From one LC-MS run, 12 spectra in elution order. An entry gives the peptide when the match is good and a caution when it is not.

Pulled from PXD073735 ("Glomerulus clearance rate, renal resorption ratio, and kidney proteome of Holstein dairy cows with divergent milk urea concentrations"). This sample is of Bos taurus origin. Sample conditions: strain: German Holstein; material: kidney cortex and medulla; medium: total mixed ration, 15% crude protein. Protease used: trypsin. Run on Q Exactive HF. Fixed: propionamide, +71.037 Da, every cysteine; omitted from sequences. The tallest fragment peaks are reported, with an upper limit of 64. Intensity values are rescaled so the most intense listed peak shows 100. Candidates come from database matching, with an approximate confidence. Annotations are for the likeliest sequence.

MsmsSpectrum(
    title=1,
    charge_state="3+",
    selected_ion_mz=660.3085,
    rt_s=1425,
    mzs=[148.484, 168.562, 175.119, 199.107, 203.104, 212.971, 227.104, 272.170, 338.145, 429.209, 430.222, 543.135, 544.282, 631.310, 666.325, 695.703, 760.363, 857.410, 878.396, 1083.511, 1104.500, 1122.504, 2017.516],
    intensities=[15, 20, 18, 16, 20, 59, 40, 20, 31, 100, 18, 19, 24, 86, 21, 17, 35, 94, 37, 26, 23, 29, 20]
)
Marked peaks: 175.12 = y1 +R | 272.17 = y2 +P | 544.28 = y5 +GSQ | 631.31 = y6 +S | 760.36 = y7 +E | 857.41 = y8 +P | 429.21 = y8++ | 1083.51 = y10 +PE | 1122.50 = b10 | 878.40 = b8-H2O | 1104.50 = b10-H2O | 203.10 = a2 | 199.11 = internal EP-CO | 227.10 = internal EP | 338.15 = internal AHE
Assignment: ETTQVAHEPEPESGSQPR (0.90)
Explained intensity: 76%; Source protein: Proline rich coiled-coil 2C (PRRC2C, G3X6B2); Location: 645-662

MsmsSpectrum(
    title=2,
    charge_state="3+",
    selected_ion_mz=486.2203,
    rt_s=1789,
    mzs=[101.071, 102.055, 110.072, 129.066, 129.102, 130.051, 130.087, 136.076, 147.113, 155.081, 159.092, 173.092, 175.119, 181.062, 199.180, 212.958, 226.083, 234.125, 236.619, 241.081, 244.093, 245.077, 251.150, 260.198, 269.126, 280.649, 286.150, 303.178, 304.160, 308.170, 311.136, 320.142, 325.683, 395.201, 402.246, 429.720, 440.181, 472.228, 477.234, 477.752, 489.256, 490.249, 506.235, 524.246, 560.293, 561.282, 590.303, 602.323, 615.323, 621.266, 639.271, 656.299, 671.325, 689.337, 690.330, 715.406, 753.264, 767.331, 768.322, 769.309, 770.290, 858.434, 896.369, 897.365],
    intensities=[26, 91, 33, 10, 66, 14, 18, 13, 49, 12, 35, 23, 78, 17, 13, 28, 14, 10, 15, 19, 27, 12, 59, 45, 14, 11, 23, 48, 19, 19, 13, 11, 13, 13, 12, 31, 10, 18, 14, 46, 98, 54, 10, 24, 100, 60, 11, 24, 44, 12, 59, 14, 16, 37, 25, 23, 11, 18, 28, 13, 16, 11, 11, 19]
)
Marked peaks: 175.12 = y1 +R | 303.18 = y2 +Q | 489.26 = y3 +W | 560.29 = y4 +A | 280.65 = y4++ | 689.34 = y5 +E | 251.15 = b2 +LH | 308.17 = b3 +G | 395.20 = b4 +S | 524.25 = b5 +E | 639.27 = b6 +D | 320.14 = b6++ | 768.32 = b7 +Q(deam) | 897.37 = b8 +E | 286.15 = y2-NH3 | 472.23 = y3-NH3 | 236.62 = y3-NH3++ | 671.33 = y5-H2O | 506.24 = b5-H2O | 621.27 = b6-H2O | 311.14 = b6-H2O++ | 440.18 = b8-H2O++ | 245.08 = internal ED | 101.07 = Imm-Q | 102.06 = Imm-E | 110.07 = Imm-H | 159.09 = Imm-W
Assignment: LHGSEDQ(deam)EAWQR (0.70); alternatively LHGSEDQEAWQR with an M+1 precursor (0.30)
Source protein: Cytosol aminopeptidase (LAP3, P00727); Location: 177-188

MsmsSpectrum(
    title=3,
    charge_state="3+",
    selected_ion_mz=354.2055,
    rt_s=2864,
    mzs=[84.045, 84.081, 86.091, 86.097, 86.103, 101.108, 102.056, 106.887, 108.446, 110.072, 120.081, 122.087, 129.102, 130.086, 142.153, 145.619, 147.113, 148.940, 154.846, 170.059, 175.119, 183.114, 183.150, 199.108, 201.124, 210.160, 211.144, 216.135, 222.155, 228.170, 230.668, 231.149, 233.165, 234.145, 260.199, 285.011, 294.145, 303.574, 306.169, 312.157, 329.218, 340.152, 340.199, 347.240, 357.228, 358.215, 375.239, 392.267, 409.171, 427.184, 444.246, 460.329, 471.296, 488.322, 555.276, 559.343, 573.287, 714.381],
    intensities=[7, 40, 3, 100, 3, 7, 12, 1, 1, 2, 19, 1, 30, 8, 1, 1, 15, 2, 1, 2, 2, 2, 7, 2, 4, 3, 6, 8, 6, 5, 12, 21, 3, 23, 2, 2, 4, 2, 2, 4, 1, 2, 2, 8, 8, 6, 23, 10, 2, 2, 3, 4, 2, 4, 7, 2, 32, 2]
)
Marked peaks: 147.11 = y1 +K | 234.15 = y2 +S | 444.25 = y4 +D(-h2o)I | 573.29 = y5 +E | 228.17 = b2 +KV | 375.24 = b3 +F | 488.32 = b4 +I | 714.38 = b6 +ED(-h2o) | 129.10 = y1-H2O | 130.09 = y1-NH3 | 216.14 = y2-H2O | 329.22 = y3-H2O | 555.28 = y5-H2O | 210.16 = b2-H2O | 211.14 = b2-NH3 | 357.23 = b3-H2O | 358.22 = b3-NH3 | 471.30 = b4-NH3 | 101.11 = a1 | 347.24 = a3 | 460.33 = a4 | 183.11 = internal IS-H2O | 201.12 = internal IS | 340.15 = internal IED(-h2o) | 427.18 = internal ED(-h2o)IS | 84.05 = Imm-E-H2O | 84.08 = Imm-K-NH3 | 86.10 = Imm-L/I | 102.06 = Imm-E | 120.08 = Imm-F
Assignment: KVFIED(-h2o)ISK (0.70); alternatively KVFIE(-h2o)DISK (0.10); alternatively KVFIEDIS(-h2o)K (0.10); alternatively anything else (0.10)
Source protein: Argininosuccinate synthase (ASS1, P14568); Location: 58-66

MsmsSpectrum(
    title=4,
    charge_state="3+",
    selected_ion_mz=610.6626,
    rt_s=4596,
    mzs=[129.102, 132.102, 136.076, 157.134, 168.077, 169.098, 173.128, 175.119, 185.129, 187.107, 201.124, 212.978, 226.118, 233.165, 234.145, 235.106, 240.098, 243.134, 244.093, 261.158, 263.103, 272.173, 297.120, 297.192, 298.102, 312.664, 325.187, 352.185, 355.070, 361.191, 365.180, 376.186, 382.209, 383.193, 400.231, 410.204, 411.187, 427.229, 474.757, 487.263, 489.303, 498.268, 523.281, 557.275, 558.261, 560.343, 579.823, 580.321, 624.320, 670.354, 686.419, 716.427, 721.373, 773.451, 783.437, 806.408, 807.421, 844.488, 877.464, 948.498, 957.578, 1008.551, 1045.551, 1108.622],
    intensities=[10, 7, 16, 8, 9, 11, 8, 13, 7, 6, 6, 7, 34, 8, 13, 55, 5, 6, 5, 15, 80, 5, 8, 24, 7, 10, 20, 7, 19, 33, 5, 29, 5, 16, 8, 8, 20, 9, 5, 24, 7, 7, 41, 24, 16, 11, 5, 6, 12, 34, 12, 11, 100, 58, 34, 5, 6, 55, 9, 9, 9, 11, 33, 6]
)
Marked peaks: none
Assignment: no confident match

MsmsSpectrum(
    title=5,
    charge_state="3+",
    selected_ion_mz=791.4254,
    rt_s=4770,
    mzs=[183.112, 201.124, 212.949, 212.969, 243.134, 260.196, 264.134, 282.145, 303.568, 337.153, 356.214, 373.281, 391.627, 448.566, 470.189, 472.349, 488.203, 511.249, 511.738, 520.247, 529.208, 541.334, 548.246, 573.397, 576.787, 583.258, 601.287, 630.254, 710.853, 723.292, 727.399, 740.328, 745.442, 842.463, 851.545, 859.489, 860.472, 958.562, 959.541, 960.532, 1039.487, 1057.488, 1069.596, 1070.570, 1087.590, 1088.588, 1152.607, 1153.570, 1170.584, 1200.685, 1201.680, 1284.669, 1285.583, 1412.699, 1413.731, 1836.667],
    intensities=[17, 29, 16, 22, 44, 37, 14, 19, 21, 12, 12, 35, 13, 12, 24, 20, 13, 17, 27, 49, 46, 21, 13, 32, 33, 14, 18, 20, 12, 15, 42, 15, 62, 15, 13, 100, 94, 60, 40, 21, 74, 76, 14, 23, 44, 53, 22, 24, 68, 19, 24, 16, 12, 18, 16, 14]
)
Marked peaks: 260.20 = y2 +IK | 373.28 = y3 +I | 472.35 = y4 +V | 573.40 = y5 +T | 745.44 = y7 +GD | 860.47 = y8 +N(deam) | 959.54 = y9 +V | 1088.59 = y10 +E | 1201.68 = y11 +I | 1413.73 = b13 | 842.46 = y8-H2O | 1070.57 = y10-H2O
Assignment: QVGNMTKPTTIIEVN(deam)GDTVIIK (0.65); alternatively QVGN(deam)MTKPTTIIEVNGDTVIIK (0.10); alternatively anything else (0.25)

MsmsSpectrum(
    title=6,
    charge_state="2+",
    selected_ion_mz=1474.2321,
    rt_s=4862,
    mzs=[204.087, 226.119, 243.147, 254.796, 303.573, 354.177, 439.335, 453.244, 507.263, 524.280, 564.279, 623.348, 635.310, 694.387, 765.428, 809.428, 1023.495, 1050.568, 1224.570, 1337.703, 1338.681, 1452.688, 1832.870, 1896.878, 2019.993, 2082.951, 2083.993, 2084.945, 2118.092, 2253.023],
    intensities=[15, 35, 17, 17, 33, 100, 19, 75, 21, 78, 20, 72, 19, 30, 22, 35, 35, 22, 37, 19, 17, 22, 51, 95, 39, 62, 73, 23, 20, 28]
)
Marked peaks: 1023.50 = y9 | 1224.57 = y11 +NS | 1452.69 = y13 +DI | 1896.88 = y17 | 2082.95 = y18 +W | 694.39 = b6 | 765.43 = b7 +A | 1050.57 = b9 +VW | 354.18 = internal QPQ | 453.24 = internal PQQV | 524.28 = internal PQQVA | 623.35 = internal PQQVAV
Assignment: IQPQQVAVWPTM(ox)VDINSPDSLTEAYK with an M+1 precursor (0.85); alternatively anything else (0.15)
Explained intensity: 57%; Source protein: Peroxisomal acyl-coenzyme A oxidase 1 (ACOX1, Q3SZP5); Location: 463-488

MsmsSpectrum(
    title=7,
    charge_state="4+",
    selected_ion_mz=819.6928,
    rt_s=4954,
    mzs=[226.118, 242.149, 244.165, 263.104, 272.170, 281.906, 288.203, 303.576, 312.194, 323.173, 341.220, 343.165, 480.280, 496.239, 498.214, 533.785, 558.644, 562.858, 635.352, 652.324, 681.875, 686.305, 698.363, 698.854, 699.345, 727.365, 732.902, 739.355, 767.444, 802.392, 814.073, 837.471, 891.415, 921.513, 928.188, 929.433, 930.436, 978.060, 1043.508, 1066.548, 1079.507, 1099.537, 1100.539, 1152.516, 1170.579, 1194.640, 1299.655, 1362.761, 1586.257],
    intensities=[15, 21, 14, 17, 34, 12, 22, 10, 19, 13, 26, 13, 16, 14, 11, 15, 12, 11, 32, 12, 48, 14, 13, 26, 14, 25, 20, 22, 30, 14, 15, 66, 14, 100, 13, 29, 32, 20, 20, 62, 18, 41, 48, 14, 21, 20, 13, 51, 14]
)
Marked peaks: 1194.64 = y11 | 1362.76 = y13 +PA | 681.88 = y13++ | 837.47 = y16++ +PLT | 558.64 = y16+++ | 921.51 = y18++ +PA | 978.06 = y19++ +L | 686.31 = b7 | 1079.51 = b11 | 312.19 = internal PLT | 323.17 = internal PPQ | 480.28 = internal PAPLT | 635.35 = internal PPQALQ
Assignment: TSPSPDTPPQALQLPAPLTPAPEAQRPVQAAK with an M+1 precursor (0.60); alternatively anything else (0.40)

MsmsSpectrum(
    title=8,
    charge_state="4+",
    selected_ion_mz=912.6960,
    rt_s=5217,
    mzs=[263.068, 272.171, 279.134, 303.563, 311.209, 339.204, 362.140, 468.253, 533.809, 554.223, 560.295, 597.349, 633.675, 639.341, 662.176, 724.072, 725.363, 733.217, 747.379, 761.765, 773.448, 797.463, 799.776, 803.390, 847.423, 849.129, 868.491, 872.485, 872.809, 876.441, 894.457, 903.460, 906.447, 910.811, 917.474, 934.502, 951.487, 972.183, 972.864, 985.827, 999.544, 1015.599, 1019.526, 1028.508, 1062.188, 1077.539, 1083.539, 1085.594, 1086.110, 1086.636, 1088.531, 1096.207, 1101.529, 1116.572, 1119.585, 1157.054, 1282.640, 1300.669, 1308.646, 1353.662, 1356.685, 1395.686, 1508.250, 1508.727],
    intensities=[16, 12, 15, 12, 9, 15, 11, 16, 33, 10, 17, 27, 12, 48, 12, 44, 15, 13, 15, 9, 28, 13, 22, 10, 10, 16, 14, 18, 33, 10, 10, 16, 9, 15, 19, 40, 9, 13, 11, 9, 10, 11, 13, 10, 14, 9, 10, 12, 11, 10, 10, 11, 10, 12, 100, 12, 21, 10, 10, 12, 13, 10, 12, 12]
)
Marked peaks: 725.36 = y7 | 468.25 = y9++ +PL | 1119.59 = y11 +PS | 560.30 = y11++ | 1282.64 = y12 +Y | 1353.66 = y13 +A | 803.39 = y15++ +HD | 903.46 = y17++ +IS | 1088.53 = y20++ +QEI | 1157.05 = y21++ +H | 362.14 = b3 +VDM(ox) | 894.46 = y17-H2O++ | 951.49 = y18-NH3++
Assignment: VDM(ox)TTEEIDALVHQEIISHDAYPSPLGYGGFPK with an M+2 precursor (0.90)
Explained intensity: 25%; Source protein: Methionine aminopeptidase (METAP1D, A0A3Q1NID4); Location: 130-162

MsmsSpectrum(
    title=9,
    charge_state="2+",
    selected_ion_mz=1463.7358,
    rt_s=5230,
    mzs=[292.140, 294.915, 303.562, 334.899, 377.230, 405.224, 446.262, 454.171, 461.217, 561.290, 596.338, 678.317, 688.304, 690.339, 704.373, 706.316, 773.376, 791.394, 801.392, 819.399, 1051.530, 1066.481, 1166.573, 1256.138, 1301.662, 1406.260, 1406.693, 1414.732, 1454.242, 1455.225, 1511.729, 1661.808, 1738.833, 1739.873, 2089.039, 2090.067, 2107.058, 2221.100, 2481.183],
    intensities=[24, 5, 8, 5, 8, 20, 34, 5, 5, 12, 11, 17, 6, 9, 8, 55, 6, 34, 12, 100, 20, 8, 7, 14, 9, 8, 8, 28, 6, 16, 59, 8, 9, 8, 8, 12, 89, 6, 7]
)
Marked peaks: 446.26 = y4 | 561.29 = y5 +D | 690.34 = y6 +E | 1051.53 = y9 +FLT | 1166.57 = y10 +D | 1511.73 = y13 +PFT | 1738.83 = y15 +NI | 2107.06 = y19 | 1256.14 = y23++ | 706.32 = b7 | 819.40 = b8 +I | 1301.66 = b13 | 1414.73 = b14 +I | 773.38 = y7-H2O | 2089.04 = y19-H2O | 688.30 = b7-H2O | 801.39 = b8-H2O | 678.32 = a7 | 1454.24 = precursor-H2O++ | 292.14 = internal PGH | 405.22 = internal PGHI | 596.34 = internal PGTINI
Assignment: DGIEPGHIPGTINIPFTDFLTEDGLEK with an M+1 precursor (0.90)
Explained intensity: 78%; Source protein: Sulfurtransferase (MPST, A0A3Q1M9D2); Location: 480-506

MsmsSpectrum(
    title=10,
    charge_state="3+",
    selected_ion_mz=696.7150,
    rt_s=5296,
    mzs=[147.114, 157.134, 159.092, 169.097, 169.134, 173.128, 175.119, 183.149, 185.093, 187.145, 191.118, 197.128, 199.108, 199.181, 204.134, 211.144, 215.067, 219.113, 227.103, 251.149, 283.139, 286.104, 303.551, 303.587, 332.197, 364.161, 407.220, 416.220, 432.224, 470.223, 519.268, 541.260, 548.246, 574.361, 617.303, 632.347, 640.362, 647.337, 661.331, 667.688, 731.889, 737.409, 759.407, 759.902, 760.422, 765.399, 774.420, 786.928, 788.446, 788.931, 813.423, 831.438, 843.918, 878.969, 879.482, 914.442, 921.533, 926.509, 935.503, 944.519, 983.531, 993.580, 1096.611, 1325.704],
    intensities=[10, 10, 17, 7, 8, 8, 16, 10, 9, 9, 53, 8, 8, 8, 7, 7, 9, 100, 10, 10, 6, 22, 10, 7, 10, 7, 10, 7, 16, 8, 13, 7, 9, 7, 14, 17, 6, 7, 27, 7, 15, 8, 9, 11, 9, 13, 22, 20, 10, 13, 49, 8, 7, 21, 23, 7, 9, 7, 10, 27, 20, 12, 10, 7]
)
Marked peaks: 432.22 = y3 +HIY | 617.30 = y5 +GQ | 813.42 = y7 +PV | 407.22 = y7++ | 926.51 = y8 +L | 983.53 = y9 +G | 1096.61 = y10 +L | 786.93 = y14++ | 878.97 = y16++ +PS | 935.50 = y17++ +L | 219.11 = b2 +FA | 332.20 = b3 +L | 191.12 = a2 | 364.16 = internal PEH | 519.27 = internal PVGQH | 548.25 = internal PSPEH | 632.35 = internal PVGQHI | 661.33 = internal PSPEHI
Assignment: FALPSPEHILGLPVGQHIY (0.99)
Explained intensity: 47%; Source protein: NADH-cytochrome b5 reductase 3 (CYB5R3, P07514); Location: 62-80

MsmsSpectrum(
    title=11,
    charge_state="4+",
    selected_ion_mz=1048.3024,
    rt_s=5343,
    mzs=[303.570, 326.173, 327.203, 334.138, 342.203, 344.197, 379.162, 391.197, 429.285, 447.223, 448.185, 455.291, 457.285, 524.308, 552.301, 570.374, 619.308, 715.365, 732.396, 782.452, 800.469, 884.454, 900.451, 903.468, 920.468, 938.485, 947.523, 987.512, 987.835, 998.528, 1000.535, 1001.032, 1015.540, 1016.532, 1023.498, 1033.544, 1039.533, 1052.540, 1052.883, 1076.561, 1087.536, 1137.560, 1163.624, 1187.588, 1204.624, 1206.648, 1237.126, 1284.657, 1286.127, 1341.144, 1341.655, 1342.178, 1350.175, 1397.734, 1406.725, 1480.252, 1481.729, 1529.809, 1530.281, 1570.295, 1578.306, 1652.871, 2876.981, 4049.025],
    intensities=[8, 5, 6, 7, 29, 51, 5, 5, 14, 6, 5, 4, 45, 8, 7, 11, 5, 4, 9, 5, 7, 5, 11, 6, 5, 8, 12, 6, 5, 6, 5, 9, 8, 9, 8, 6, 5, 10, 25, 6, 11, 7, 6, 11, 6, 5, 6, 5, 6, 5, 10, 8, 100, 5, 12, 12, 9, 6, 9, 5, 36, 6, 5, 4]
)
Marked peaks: 457.29 = y4 | 570.37 = y5 +L | 800.47 = y7 +TE | 947.52 = y8 +F | 1076.56 = y9 +E | 1204.62 = y10 +Q | 1023.50 = y17++ | 1087.54 = y19++ +GA | 1187.59 = y21++ +TV | 1237.13 = y22++ +V | 1350.18 = y24++ +PE | 900.45 = y24+++ | 1406.73 = y25++ +L | 1480.25 = y26++ +F | 1529.81 = y27++ +V | 1578.31 = y28++ +P | 1052.54 = y28+++ | 342.20 = b3 +LEV | 455.29 = b4 +L | 732.40 = b6 +NY | 920.47 = b8 +TS | 1033.54 = b9 +I | 782.45 = y7-H2O | 1341.14 = y24-H2O++ | 1341.66 = y24-NH3++ | 1397.73 = y25-H2O++ | 552.30 = b5-NH3 | 715.37 = b6-NH3 | 1015.54 = b9-H2O | 1016.53 = b9-NH3 | 326.17 = internal PEV | 327.20 = internal VLN | 344.20 = internal PVF | 379.16 = internal NYT | 391.20 = internal LNY | 1052.88 = y28+++ M+1
Assignment: LEVLNYTSIPVFLPEVTVGAHQSDQVFQEFTELPGRK with an M+2 precursor (0.99)
Explained intensity: 74%; Source protein: NADH dehydrogenase [ubiquinone] 1 alpha subcomplex subunit 10, mitochondrial (NDUFA10, P34942); Location: 290-326

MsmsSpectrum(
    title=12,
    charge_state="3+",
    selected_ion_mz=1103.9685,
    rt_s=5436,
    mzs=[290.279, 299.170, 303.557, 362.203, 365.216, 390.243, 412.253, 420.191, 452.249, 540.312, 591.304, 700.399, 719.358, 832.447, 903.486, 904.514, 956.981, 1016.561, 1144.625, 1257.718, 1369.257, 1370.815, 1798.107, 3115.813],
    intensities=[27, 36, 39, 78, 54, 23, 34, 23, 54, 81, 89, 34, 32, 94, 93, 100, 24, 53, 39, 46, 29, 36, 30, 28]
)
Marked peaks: 362.20 = y3 +SQK | 591.30 = y5 +TQ | 719.36 = y6 +Q | 832.45 = y7 +L | 903.49 = y8 +A | 452.25 = y8++ | 1016.56 = y9 +L | 1144.63 = y10 +Q | 1257.72 = y11 +L | 1370.82 = y12 +L | 299.17 = b3 +QGL | 412.25 = b4 +L | 540.31 = b6 +GA | 904.51 = b10 | 365.22 = internal PPAV
Assignment: QGLLGAPPAVPLLN(deam)GPALSTALLQLALQTQSQK (0.75); alternatively QGLLGAPPAVPLLNGPALSTALLQLALQTQSQK with an M+1 precursor (0.15)
Source protein: Ribonucleoprotein PTB-binding 1 (RAVER1, A0A3Q1MGH1); Location: 376-408